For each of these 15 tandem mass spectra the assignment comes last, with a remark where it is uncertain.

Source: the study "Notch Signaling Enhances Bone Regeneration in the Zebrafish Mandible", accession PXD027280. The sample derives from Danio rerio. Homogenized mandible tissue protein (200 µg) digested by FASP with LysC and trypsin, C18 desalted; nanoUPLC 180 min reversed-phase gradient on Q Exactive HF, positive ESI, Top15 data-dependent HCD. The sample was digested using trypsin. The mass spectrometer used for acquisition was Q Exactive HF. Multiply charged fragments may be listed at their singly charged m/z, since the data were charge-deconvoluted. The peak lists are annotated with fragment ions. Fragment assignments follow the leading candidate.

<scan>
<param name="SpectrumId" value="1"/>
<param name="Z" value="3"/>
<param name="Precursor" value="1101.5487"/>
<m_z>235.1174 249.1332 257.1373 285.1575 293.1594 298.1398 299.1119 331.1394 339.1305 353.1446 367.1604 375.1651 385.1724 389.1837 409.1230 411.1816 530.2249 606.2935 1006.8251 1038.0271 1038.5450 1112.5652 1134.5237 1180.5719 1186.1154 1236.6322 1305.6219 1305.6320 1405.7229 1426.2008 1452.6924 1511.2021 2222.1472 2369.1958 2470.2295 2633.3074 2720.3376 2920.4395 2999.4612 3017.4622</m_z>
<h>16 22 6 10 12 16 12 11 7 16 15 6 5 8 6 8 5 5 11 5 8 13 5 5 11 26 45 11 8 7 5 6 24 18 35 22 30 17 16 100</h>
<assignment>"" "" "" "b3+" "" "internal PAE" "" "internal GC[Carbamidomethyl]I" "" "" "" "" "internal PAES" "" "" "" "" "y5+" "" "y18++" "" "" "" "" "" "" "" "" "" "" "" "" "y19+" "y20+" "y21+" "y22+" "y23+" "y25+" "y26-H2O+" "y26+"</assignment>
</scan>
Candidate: GNIPAESYTFFIDTLLDTIRDEIAGC[Carbamidomethyl]IEK at M+1 (confidence 0.90)
Mods: carbamidomethylation on C26; Organism: Danio rerio; Neutral mass: 3301.624 Da (M+1 peak); Order not fixed by the main ion series: G1-I3, A5-E6, I12-A24, G25-K29

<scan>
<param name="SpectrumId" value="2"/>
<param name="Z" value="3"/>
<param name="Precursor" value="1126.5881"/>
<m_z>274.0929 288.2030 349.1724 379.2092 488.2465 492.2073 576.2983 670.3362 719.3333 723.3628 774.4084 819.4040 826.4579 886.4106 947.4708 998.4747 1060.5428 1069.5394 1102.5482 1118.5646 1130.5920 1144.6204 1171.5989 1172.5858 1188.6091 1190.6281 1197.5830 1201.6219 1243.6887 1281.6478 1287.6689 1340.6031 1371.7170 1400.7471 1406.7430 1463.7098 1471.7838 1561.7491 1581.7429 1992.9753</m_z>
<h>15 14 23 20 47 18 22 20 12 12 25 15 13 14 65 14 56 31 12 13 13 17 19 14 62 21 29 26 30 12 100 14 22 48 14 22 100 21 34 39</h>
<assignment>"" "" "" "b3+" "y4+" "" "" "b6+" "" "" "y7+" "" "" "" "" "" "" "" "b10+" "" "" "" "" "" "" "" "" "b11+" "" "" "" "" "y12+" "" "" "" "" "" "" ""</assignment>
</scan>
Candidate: LQHAGYSVFVVGVADVDFVELQNIASKPSER at M+3 (confidence 0.55)
Neutral mass: 3376.742 Da (M+3 peak)

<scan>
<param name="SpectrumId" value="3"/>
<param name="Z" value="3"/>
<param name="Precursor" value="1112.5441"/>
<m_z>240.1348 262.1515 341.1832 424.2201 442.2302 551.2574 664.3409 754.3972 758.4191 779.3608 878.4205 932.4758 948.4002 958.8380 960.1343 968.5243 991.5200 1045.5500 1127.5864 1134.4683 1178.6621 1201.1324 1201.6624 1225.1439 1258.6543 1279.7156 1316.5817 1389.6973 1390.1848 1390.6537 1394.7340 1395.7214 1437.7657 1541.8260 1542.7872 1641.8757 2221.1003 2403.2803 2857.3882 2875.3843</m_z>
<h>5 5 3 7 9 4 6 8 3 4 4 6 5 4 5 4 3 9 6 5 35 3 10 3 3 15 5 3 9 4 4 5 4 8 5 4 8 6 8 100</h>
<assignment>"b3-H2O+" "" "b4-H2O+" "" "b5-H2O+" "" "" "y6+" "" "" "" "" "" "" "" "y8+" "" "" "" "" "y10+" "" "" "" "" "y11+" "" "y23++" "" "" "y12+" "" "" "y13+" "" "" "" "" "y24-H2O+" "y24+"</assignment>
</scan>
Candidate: GSLTTPPC[Carbamidomethyl]FESVMWTVFDTPITLSHNQIR at M+1 (confidence 0.90)
Mods: carbamidomethylation on C8; Organism: Danio rerio; Neutral mass: 3334.610 Da (M+1 peak); Order not fixed by the main ion series: G1-T5, P7-V16, P20-I21, T22-L23, S24-R29

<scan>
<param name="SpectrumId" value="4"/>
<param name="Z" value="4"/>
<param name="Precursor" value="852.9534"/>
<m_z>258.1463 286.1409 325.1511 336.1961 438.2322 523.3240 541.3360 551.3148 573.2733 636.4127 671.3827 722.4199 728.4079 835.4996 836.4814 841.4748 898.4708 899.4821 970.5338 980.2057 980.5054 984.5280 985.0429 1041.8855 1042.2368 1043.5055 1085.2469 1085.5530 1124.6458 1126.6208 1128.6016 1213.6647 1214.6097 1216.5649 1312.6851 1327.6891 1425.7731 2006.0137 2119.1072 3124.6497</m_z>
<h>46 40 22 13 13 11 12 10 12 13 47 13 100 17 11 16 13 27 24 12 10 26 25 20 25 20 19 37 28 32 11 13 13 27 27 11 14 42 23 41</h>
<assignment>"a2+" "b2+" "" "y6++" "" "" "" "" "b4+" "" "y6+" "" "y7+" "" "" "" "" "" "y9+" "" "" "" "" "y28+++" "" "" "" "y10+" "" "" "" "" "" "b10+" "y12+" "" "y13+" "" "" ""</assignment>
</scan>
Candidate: [Carbamidomethyl]-VEWTDAERTAILGLWGKLNIDEIGPQALSR (confidence 0.35)
Neutral mass: 3407.784 Da

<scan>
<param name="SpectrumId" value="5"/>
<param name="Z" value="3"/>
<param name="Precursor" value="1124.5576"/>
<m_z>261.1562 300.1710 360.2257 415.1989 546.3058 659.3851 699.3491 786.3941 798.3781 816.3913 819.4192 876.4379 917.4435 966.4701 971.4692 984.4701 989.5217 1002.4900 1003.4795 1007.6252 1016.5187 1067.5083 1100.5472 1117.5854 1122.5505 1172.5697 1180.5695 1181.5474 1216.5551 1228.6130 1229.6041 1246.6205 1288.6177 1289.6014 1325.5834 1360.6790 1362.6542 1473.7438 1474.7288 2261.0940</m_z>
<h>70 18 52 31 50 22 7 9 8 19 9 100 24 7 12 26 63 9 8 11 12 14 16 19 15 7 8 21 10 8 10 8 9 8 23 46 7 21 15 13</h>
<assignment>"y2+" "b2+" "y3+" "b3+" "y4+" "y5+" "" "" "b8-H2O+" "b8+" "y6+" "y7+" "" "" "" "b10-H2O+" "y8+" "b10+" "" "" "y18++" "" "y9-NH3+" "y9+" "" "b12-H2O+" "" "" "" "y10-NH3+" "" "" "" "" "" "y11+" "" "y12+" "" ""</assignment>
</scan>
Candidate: LWDVGSGTSVSTFSLGSDVLDQQLGC[Carbamidomethyl]LWVNK at M+3 (confidence 0.99)
Mods: carbamidomethylation on C26; Organism: Danio rerio; Neutral mass: 3370.651 Da (M+3 peak); Order not fixed by the main ion series: L1-W2, V4-T8, S9-V10, S11-F13, S14-V19, D21-Q22, N30-K31

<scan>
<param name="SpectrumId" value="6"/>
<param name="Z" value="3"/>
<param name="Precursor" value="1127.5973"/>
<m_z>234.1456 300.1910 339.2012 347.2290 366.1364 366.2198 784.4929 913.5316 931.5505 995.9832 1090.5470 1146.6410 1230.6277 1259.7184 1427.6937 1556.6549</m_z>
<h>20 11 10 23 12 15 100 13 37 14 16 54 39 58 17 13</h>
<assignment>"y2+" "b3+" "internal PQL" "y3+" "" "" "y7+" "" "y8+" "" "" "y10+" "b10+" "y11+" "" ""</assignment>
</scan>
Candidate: LVSLLDSWC[Carbamidomethyl]RPDFSTQTLISQFPQLVLSK at M+2 (confidence 0.70); or LVSLLDSWC[Carbamidomethyl]RPDFSTQ[Deamidated]TLISQFPQLVLSK at M+1 (confidence 0.20)
A deamidated peptide is hard to tell from a heavier isotope of the unmodified one.
Organism: Danio rerio; Neutral mass: 3379.770 Da (M+2 peak)

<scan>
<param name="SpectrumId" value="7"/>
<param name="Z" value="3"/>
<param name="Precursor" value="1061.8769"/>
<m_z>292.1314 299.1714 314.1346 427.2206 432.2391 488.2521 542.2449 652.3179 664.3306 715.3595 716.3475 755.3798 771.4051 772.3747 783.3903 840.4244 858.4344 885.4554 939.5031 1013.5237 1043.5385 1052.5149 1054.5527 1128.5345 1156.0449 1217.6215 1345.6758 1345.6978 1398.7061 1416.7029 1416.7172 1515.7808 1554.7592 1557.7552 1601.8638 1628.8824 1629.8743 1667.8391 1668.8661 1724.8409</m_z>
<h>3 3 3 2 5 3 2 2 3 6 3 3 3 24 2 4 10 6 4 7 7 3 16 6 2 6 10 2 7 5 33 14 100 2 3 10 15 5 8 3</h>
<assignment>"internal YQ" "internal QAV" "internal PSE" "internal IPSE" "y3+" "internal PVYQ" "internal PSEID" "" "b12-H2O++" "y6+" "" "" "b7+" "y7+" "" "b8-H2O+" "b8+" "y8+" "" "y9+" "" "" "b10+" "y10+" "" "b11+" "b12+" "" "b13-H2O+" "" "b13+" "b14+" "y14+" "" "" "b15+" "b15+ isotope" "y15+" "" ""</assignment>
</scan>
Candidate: ERVIDSASPVYQAVIPSEIDQLGPADWAR at M+1 (confidence 0.99)
Mods: none; Organism: Danio rerio; Neutral mass: 3182.609 Da (M+1 peak); Order not fixed by the main ion series: E1-A7, P9-V10, P16-I19, P24-D26, W27-R29

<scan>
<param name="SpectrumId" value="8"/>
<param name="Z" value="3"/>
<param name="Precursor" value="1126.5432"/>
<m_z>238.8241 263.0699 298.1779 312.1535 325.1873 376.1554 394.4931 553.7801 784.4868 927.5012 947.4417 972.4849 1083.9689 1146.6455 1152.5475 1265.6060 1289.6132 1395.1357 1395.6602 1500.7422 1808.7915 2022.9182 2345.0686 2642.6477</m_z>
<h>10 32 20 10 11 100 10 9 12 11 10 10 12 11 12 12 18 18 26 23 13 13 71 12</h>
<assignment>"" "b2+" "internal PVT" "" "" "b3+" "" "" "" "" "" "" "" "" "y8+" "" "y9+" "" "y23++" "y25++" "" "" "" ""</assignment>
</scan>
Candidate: M[Oxidation]DIPLPVTFPIN[Deamidated]PDGTFDVHFYEDIYFR at M+2 (confidence 0.30); or M[Oxidation]DIPLPVTFPINPDGTFDVHFYEDIYFR at M+3 (confidence 0.30)
A deamidated peptide is hard to tell from a heavier isotope of the unmodified one.
Neutral mass: 3376.608 Da (M+2 peak)

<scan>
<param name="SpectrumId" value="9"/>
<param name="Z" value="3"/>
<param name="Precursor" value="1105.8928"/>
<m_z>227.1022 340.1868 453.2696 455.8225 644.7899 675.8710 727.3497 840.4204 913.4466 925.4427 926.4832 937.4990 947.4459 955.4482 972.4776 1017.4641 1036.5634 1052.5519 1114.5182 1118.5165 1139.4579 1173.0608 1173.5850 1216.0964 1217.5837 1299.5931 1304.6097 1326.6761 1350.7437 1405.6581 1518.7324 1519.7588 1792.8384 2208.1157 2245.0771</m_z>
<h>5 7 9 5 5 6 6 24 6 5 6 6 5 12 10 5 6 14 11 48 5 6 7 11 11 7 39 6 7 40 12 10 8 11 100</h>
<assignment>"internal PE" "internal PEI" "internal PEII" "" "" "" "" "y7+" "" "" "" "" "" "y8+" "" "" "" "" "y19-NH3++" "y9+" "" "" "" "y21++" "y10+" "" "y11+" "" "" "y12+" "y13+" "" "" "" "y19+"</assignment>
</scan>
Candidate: LTVNSQQLSVPEIINC[Carbamidomethyl]LTSVYDGLEQEHK at M+1 (confidence 0.85)
Mods: carbamidomethylation on C16; Organism: Danio rerio; Neutral mass: 3314.657 Da (M+1 peak); Order not fixed by the main ion series: L1-L8, S9-V10, P11-C16, G23-K29

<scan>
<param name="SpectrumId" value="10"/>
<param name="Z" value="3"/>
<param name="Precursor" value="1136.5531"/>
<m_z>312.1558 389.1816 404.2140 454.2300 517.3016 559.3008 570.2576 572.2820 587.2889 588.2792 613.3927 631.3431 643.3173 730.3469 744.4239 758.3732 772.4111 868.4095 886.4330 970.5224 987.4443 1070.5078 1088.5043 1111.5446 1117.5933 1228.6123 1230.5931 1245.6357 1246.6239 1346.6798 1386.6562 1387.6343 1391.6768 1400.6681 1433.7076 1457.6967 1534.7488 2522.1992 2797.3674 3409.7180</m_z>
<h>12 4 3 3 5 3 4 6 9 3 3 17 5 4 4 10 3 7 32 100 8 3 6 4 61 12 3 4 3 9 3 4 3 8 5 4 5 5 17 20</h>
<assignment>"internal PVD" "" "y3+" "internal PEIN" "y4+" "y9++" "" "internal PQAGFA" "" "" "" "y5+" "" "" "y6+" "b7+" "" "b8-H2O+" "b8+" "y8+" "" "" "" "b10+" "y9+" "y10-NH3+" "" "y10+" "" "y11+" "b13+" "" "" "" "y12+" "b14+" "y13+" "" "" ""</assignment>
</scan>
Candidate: GLEPVDFQPQAGFAASGAETSTQFPEINLQEK at M+1 (confidence 0.90)
Mods: none; Organism: Danio rerio; Neutral mass: 3406.637 Da (M+1 peak); Order not fixed by the main ion series: G1-F7, P9-Q10, A11-F13, A15-E19, P25-E26, Q30-K32

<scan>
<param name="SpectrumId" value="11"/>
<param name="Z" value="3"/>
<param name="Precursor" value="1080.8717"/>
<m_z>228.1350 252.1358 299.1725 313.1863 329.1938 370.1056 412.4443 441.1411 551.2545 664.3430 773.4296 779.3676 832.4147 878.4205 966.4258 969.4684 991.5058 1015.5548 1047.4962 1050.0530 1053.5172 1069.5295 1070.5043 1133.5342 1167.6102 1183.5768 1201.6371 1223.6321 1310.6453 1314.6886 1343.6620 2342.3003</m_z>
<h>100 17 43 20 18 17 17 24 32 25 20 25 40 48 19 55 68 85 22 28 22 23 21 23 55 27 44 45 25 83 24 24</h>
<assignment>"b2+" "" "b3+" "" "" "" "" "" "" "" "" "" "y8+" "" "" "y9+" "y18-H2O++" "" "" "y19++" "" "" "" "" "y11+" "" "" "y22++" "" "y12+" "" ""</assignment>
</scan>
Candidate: VQAAEYMSFLVEQSN[Deamidated]LLFVVHGQVNETGK at M+2 (confidence 0.75); or VQAAEYMSFLVEQ[Deamidated]SNLLFVVHGQVNETGK at M+2 (confidence 0.15)
Organism: Danio rerio; Neutral mass: 3239.593 Da (M+2 peak)

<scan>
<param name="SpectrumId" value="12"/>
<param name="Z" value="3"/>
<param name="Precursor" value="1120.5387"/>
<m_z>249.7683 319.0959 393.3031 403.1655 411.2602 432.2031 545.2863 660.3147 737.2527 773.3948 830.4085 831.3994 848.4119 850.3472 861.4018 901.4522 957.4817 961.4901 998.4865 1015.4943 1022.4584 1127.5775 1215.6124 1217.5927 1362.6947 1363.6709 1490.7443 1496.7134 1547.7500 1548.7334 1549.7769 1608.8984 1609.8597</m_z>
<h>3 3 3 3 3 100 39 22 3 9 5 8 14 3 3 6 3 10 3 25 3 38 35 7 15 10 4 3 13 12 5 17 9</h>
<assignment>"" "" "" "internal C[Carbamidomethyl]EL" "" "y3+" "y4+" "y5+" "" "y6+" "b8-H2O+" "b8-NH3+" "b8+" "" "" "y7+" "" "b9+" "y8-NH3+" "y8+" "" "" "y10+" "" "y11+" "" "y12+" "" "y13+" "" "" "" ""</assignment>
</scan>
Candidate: ELGFSSNLLC[Carbamidomethyl]SSC[Carbamidomethyl]ELLGQFSLNQLDLPC[Carbamidomethyl]R at M+2 (confidence 0.90)
Mods: carbamidomethylation on C10, carbamidomethylation on C13 and carbamidomethylation on C28; Organism: Danio rerio; Neutral mass: 3358.594 Da (M+2 peak); Order not fixed by the main ion series: E1-L8, C10-L16, S20-L21, P27-R29

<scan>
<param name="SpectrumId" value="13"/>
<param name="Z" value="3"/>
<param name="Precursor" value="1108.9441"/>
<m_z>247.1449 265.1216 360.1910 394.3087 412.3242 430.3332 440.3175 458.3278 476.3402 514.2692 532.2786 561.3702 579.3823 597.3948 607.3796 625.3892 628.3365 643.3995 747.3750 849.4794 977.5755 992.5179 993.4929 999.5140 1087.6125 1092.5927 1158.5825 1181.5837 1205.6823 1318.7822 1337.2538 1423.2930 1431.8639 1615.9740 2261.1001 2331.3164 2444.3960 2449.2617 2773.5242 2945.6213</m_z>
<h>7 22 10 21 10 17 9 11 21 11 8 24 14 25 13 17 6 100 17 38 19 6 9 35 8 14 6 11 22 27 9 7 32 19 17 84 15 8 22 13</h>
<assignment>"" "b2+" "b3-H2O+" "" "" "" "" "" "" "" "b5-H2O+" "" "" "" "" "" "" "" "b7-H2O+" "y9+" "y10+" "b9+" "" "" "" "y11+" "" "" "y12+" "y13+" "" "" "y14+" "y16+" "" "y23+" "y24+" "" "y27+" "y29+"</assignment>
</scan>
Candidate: YTITATNNIGTVTEEVAIIILDKPGPPTGPVK at M+2 (confidence 0.55); or YTITATN[Deamidated]NIGTVTEEVAIIILDKPGPPTGPVK at M+1 (confidence 0.25); or YTITATNN[Deamidated]IGTVTEEVAIIILDKPGPPTGPVK at M+1 (confidence 0.10)
A deamidated peptide is hard to tell from a heavier isotope of the unmodified one.
Organism: Danio rerio; Neutral mass: 3323.810 Da (M+2 peak)

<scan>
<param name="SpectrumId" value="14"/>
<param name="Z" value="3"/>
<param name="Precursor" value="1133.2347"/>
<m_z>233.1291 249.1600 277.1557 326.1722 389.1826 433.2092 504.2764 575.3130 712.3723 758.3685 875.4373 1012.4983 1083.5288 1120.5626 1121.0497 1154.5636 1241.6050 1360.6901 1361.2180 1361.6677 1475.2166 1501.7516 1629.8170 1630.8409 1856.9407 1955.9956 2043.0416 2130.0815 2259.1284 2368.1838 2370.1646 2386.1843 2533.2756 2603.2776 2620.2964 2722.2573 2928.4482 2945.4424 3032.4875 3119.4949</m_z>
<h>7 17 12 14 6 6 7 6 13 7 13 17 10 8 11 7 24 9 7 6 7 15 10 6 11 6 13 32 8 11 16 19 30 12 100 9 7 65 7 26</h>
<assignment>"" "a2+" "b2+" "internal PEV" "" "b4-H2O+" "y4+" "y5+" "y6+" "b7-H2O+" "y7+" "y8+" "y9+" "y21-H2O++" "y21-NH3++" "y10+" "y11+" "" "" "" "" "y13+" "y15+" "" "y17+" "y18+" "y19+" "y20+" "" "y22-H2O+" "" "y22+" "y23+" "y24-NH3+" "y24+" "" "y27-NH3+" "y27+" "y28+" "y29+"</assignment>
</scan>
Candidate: LYSSPEVSFQQSSVNLGAFISAAHYHASIER at M+2 (confidence 0.98)
Mods: none; Organism: Danio rerio; Neutral mass: 3396.682 Da (M+2 peak); Order not fixed by the main ion series: L1-Y2, P5-V7, N15-L16, G17-A18, F19-I20, S28-R31

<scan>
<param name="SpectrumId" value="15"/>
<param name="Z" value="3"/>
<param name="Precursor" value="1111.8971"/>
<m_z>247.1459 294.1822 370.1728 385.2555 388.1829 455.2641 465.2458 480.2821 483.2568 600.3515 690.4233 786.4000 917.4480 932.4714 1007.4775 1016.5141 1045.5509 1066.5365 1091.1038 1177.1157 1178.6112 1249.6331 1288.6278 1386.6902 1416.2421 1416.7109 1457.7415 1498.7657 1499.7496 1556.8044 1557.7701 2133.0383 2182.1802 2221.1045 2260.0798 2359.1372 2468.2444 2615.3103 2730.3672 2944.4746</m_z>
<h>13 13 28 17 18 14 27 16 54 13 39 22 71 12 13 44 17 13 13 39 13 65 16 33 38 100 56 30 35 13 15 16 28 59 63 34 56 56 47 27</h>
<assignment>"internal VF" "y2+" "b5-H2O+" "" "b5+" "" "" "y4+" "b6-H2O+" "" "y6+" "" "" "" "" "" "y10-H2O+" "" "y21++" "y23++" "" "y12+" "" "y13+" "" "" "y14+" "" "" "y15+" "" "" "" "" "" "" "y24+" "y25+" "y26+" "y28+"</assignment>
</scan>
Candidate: GTGATITDFDGDGLLDLLVAHGESASQPISVFK at M+2 (confidence 0.90)
Mods: none; Organism: Danio rerio; Neutral mass: 3332.669 Da (M+2 peak); Order not fixed by the main ion series: G1-T5, I6-T7, G11-D12, G13-L18, G22-Q27, P28-I29, S30-V31, F32-K33